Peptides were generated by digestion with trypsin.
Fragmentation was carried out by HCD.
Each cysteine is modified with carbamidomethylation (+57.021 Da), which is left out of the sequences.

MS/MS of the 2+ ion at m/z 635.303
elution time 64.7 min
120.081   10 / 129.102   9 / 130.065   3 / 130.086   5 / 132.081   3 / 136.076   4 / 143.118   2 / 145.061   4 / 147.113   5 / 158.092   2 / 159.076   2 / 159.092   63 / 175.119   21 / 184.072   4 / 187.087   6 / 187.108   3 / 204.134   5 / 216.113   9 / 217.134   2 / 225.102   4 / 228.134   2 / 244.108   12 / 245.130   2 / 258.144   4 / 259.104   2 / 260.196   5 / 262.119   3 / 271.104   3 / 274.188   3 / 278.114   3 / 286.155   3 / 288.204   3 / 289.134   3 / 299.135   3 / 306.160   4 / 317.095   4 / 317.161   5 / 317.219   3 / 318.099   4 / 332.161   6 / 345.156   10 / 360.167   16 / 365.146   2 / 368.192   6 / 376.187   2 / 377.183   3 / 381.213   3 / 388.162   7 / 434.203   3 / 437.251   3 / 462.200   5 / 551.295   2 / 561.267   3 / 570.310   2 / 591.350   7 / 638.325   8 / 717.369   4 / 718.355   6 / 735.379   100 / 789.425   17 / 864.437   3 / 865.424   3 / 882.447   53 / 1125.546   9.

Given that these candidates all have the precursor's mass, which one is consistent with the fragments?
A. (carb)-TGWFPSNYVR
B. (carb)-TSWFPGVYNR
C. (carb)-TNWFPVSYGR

Choose A, (carb)-TGWFPSNYVR. For the b and y ions, the match counts are 11 for A, 4 for B and 4 for C.

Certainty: near certain
Annotated peaks:
  735.379 y6
  159.092 imm(W)
  882.447 y7
  175.119 y1
  360.167 a3
  244.108 int. GW
  120.081 imm(F)
  216.113 int. GW-CO
  1125.546 y9
  638.325 y5
  388.162 b3
  332.161 int. FPS
  368.192 y6 2+
  718.355 y6-NH3
  462.200 int. PSNY
  717.369 y6-H2O
  184.072 b2-H2O
  136.076 imm(Y)
  145.061 b1
  865.424 y7-NH3
  278.114 int. NY
  274.188 y2
  437.251 y3
  561.267 int. PSNYV
  864.437 y7-H2O
  377.183 int. NYV
  299.135 int. PSN
  158.092 y1-NH3
  217.134 int. FP-CO
  245.130 int. FP
  365.146 int. SNY
  551.295 y4